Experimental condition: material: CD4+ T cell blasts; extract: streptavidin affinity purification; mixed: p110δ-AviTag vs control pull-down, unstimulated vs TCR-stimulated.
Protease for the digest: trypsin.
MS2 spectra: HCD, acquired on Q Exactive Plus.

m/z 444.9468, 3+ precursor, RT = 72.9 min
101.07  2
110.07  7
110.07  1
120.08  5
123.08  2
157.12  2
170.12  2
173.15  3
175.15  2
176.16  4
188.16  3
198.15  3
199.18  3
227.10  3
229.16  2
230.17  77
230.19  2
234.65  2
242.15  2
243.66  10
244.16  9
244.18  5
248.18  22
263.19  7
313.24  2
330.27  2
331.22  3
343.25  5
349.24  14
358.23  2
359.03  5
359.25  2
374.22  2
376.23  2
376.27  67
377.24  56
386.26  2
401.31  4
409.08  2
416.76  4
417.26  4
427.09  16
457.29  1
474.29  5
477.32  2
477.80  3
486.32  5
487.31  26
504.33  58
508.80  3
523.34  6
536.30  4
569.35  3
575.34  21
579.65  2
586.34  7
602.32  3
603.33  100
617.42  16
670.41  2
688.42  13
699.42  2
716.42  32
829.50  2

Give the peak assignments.
y1 +K[TMT6plex] 376.27 | y2 +Q 504.33 | y3 +L 617.42 | b1 +[TMT6plex]-F 377.24 | b2 +P 474.29 | b3 +E 603.33 | b4 +I 716.42 | b5 +L 829.50 | y1-NH3 359.25 | y2-H2O 486.32 | y2-NH3 487.31 | y2-NH3++ 244.16 | a1 349.24 | a3 575.34 | a4 688.42 | int PE 227.10 | int LQ 242.15 | Q immonium 101.07 | F immonium 120.08 | tag ion 230.17

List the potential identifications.
[TMT6plex]-FPEILQK[TMT6plex]
How sure: secure